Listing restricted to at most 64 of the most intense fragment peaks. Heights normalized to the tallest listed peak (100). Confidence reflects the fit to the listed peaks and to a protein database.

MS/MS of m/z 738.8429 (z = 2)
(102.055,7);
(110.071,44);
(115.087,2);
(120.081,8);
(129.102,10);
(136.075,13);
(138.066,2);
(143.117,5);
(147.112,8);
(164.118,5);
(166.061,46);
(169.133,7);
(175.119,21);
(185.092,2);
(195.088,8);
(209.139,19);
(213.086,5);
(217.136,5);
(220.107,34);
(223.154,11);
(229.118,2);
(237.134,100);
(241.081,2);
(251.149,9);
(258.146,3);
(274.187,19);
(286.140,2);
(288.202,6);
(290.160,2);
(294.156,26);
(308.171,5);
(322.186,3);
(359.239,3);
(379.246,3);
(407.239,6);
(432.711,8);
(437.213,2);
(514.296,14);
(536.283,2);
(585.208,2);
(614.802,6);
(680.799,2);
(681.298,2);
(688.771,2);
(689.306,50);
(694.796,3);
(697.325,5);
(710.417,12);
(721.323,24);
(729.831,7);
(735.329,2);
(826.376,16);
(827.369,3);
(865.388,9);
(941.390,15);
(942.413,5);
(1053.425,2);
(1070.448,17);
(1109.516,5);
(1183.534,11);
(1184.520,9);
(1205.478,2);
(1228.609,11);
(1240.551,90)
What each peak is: 175.119 -> y1 +R, 274.187 -> y2 +V, 826.376 -> y6, 1070.448 -> y8 +ED, 1183.534 -> y9 +L, 1240.551 -> y10 +G, 689.306 -> y11^2 +H, 237.134 -> b2 +VH, 294.156 -> b3 +G, 407.239 -> b4 +L, 536.283 -> b5 +E, 1053.425 -> y8-NH3, 680.799 -> y11-NH3^2, 209.139 -> a2, 379.246 -> a4, 729.831 -> precursor-H2O^2, 195.088 -> internal HG, 229.118 -> internal EV, 308.171 -> internal HGL, 437.213 -> internal HGLE, 102.055 -> imm. E, 110.071 -> imm. H, 136.075 -> imm. Y, 681.298 -> y11-NH3^2 iso1
Leading candidate: VHGLEDEMYEVR
Confidence: confident
Error: -0.2 ppm
Share of listed intensity explained: 60%
Cleavages seen: 8 of 11
Source protein: Integrator complex subunit 4 (INTS4, Q96HW7)
Precursor neutral mass: 1475.671 Da

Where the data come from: In terms of species, the sample is from Homo sapiens. The sample: strain: K562; treatment: none (nuclear proteome); extract: nuclear extract, FASP digest; method: label-free, SAX fractionation; fraction: SAX pH 3. The spectra were recorded with HCD fragmentation.